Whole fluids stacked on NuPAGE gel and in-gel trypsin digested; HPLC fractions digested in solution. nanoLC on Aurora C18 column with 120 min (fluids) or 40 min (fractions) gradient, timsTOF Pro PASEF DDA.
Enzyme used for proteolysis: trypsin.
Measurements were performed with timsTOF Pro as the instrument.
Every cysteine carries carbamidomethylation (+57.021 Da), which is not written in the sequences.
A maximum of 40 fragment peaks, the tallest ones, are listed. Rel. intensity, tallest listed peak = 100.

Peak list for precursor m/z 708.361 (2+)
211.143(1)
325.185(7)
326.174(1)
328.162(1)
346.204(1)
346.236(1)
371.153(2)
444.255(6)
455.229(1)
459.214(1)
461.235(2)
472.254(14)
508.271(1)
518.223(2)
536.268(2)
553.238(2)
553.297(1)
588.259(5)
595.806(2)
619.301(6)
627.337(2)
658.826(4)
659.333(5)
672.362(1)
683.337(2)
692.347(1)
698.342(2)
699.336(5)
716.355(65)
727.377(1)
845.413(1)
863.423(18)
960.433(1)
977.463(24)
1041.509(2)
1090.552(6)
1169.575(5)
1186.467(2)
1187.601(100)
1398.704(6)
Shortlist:
1. VEPLNFPGTDAQK, 0.99
PTMs: none; Calculated mass: 1414.7092 Da; Share of listed intensity explained: 86%; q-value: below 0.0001; Stretches of unproven order: G8-T9, A11-K13
Interpreted peaks: {"y11": 1187.601, "y7": 716.355, "y9": 977.463, "y8": 863.423, "internal PLNF": 472.254, "internal PLN": 325.185, "y10": 1090.552, "y6": 619.301, "y7-17": 699.336, "y12^2 iso1": 659.333, "y12^2": 658.826, "b6-17": 683.337, "internal PGTD": 371.153, "b5-17": 536.268, "y4": 461.235, "y7-18": 698.342, "y8-18": 845.413, "b5": 553.297, "y3": 346.204, "y9-17": 960.433, "internal PL": 211.143, "b3": 326.174}